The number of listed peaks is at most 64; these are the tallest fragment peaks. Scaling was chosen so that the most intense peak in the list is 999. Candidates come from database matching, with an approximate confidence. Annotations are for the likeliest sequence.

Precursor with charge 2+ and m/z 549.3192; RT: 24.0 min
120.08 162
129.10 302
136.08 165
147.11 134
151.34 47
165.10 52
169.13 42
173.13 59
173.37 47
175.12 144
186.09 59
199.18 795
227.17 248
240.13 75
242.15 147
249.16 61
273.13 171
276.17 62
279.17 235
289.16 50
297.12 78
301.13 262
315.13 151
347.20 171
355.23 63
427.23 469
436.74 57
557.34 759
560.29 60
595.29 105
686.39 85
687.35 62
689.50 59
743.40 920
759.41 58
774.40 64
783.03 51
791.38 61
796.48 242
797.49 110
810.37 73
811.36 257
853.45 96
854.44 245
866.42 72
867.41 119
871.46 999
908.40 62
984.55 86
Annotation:
175.12,y1
276.17,y2
347.20,y3
557.34,y5
279.17,y5²⁺
743.40,y7
871.46,y8
984.55,y9
227.17,b2
355.23,b3
853.45,y8-H2O
854.44,y8-NH3
427.23,y8-H2O²⁺
199.18,a2
186.09,int. QG
242.15,int. IQ
297.12,int. QGE-H2O
315.13,int. QGE
Assignment: IIQGEPIATR
Assignment confidence: near certain, 99%
Modified residues: none
Calculated monoisotopic mass: 1096.6241 Da
Precursor error: -0.2 ppm
Share of listed intensity explained: 64%
Bond coverage: 7 of 9
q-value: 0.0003
Protein: Leukocyte cell-derived chemotaxin-2 homolog (lect-2, Q21241)
Species: Caenorhabditis elegans
Observed mass: 1096.624 Da
Residues whose order the peaks leave open: G4-E5, P6-I7

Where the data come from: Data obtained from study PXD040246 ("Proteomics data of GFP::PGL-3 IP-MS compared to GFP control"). Origin (species): Caenorhabditis elegans. The proteins were cleaved with trypsin. Instrument and fragmentation method: Orbitrap Exploris 480, HCD.